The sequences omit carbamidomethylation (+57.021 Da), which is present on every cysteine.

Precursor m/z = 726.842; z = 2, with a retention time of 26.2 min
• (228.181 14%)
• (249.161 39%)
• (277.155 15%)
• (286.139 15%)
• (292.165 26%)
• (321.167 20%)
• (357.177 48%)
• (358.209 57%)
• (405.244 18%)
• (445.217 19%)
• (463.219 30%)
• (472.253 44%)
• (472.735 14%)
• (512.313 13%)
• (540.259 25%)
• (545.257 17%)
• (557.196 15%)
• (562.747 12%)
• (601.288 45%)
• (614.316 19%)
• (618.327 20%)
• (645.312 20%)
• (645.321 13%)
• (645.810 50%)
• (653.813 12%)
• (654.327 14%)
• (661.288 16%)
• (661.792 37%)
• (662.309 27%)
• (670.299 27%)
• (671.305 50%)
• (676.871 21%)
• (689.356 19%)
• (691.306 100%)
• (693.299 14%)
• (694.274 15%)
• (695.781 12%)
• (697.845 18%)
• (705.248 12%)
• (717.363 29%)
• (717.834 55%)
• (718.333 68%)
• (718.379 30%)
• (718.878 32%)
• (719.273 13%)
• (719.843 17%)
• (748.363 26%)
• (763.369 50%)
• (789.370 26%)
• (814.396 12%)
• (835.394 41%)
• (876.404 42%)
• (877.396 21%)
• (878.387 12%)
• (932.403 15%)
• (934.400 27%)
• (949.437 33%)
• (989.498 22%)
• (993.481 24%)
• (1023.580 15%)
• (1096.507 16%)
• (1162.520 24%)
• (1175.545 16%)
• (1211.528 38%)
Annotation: 718.333 = precursor-17^2+, 358.209 = y(3), 717.834 = precursor-18^2+, 357.177 = b(3), 472.253 = y(4), 835.394 = y(7), 1211.528 = y(10), 661.792 = y(11)-17^2+, 949.437 = y(8), 670.299 = y(11)^2+, 748.363 = y(6), 1096.507 = y(9), 661.288 = y(11)-18^2+, 932.403 = y(8)-17
Proposed sequence: LQDFNSFENPNK
Reliability: very high, 99%
Also possible: none
Modified residues: none
Chemical formula: C64H93N17O22
Backbone bonds with an ion: 8 of 11
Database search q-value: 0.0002

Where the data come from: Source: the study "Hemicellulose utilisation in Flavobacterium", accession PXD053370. Sample origin: Flavobacterium sp. F52. Sample details: strain: DSM2064 (UW101); material: whole cells; medium: minimal A medium with xyloglucan. The protein sample was treated with trypsin for digestion. Analysis was carried out on Orbitrap Fusion.